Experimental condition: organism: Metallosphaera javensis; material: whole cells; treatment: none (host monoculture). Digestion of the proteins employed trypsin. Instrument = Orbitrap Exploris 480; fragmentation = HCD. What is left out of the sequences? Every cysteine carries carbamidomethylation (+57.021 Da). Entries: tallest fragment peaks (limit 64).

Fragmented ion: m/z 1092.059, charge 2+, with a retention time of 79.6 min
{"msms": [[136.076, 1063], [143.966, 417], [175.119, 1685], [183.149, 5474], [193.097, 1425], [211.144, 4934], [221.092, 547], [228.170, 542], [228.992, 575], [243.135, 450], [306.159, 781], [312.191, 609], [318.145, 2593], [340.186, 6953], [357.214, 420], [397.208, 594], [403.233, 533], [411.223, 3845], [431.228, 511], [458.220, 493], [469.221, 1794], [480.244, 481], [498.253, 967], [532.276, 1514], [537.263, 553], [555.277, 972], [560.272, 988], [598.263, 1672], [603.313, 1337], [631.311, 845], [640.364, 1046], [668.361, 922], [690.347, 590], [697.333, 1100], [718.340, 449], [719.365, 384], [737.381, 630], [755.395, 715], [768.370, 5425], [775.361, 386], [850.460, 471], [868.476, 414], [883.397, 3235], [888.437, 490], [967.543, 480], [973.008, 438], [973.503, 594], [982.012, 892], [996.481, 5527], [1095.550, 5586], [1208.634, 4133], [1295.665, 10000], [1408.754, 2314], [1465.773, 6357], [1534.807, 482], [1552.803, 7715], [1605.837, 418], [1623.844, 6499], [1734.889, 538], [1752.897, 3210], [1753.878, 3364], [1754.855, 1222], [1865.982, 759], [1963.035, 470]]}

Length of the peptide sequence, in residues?
20 residues in total.

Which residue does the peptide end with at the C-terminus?
The residue is arginine (R).

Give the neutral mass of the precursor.
Evaluating 2 × (m/z − 1.00728) gives 2182.103 Da.

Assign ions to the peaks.
y1 at 175.119, y2 at 306.159, y3 at 469.221, y4 at 598.263, y5 at 697.333, y6 at 768.370, y7 at 883.397, y8 at 996.481, y9 at 1095.550, y10 at 1208.634, y11 at 1295.665, y12 at 1408.754, y13 at 1465.773, y14 at 1552.803, y15 at 1623.844, y16 at 1752.897, y17 at 1865.982, y18 at 1963.035, y18²⁺ at 982.012, b2 at 221.092, b3 at 318.145, b4 at 431.228, b5 at 560.272, b6 at 631.311, b7 at 718.340, b8 at 775.361, b9 at 888.437, y15-H2O at 1605.837, y18-H2O²⁺ at 973.008, y18-NH3²⁺ at 973.503, a2 at 193.097, a4 at 403.233, a5 at 532.276, a6 at 603.313, a7 at 690.347, int PL-CO at 183.149, int PL at 211.144, int LE at 243.135, int PLE at 340.186, int PLEA at 411.223, int PLEAS at 498.253, int PLEASG at 555.277, Y immonium at 136.076

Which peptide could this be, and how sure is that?
* GYPLEASGLSLVLDAVEYMR 0.99

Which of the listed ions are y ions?
y1, y2, y3, y4, y5, y6, y7, y8, y9, y10, y11, y12, y13, y14, y15, y16, y17 and y18.

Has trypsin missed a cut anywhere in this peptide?
No missed sites.